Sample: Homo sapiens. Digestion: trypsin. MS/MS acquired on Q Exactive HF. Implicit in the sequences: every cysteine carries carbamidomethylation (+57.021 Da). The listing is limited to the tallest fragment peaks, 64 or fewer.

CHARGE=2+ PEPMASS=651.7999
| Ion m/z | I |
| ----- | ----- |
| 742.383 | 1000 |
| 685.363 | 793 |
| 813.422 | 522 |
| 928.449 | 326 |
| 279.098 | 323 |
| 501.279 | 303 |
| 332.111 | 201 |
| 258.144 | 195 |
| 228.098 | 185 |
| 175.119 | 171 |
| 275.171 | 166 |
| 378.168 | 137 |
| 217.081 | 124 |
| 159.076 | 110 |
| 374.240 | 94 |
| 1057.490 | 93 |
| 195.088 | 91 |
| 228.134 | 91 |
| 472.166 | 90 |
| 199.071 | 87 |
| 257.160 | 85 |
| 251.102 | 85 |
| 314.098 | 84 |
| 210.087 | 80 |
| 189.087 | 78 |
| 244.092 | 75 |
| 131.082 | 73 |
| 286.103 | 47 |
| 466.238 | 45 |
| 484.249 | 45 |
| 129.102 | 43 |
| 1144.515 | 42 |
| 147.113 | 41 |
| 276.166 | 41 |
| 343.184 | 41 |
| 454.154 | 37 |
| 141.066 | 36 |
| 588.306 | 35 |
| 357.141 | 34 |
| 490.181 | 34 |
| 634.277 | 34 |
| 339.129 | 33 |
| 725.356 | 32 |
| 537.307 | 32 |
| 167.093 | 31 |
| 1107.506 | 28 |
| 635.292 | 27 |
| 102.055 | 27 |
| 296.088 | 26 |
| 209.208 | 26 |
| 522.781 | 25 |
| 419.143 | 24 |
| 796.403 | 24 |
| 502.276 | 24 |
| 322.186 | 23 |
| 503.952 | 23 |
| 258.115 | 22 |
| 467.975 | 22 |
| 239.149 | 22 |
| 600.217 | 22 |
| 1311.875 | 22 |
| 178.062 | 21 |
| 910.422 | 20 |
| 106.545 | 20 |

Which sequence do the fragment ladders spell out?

The 2+ precursor at m/z 651.7999 corresponds to a neutral mass of 1301.585 Da.

y ladder, read from the C-terminal end, beginning with water plus a proton (19.018):
y1 175.119: +156.101 = R
y2 276.166: +101.047 = T
y4 501.279: +225.113 = a gap consistent with P + Q
y5 588.306: +87.027 = S
y6 685.363: +97.057 = P
y7 742.383: +57.020 = G
y8 813.422: +71.039 = A
y9 928.449: +115.027 = D
y10 1057.490: +129.041 = E
y11 1144.515: +87.025 = S
Beyond the last y ion, up to the whole peptide (MH+): 158.08 = a gap consistent with A + S, or G + T

Starting from a proton (1.007), the b series reads from the N-terminus:
b2 159.076: +158.069 = a gap consistent with A + S, or G + T
b ion 490.181: +331.105 = an unresolved gap

Partial sequence: {158.069}SEDAGPS{225.113}TR.

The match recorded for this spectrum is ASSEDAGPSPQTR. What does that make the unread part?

AS weighs 158.069, for the gap of 158.069.
PQ weighs 225.111, for the gap of 225.113.
Whole peptide: calculated 1301.585 Da, measured 1301.585.

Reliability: 99%
Assigned peaks:
m/z 175.119: y1
m/z 276.166: y2
m/z 501.279: y4
m/z 588.306: y5
m/z 685.363: y6
m/z 343.184: y6++
m/z 742.383: y7
m/z 813.422: y8
m/z 928.449: y9
m/z 1057.490: y10
m/z 1144.515: y11
m/z 159.076: b2
m/z 490.181: b5
m/z 484.249: y4-NH3
m/z 725.356: y7-NH3
m/z 141.066: b2-H2O
m/z 228.098: b3-H2O
m/z 357.141: b4-H2O
m/z 472.166: b5-H2O
m/z 131.082: a2
m/z 189.087: int. SE-CO
m/z 199.071: int. SE-H2O
m/z 217.081: int. SE
m/z 244.092: int. DAG
m/z 314.098: int. SED-H2O
m/z 332.111: int. SED
m/z 419.143: int. SSED
m/z 102.055: imm E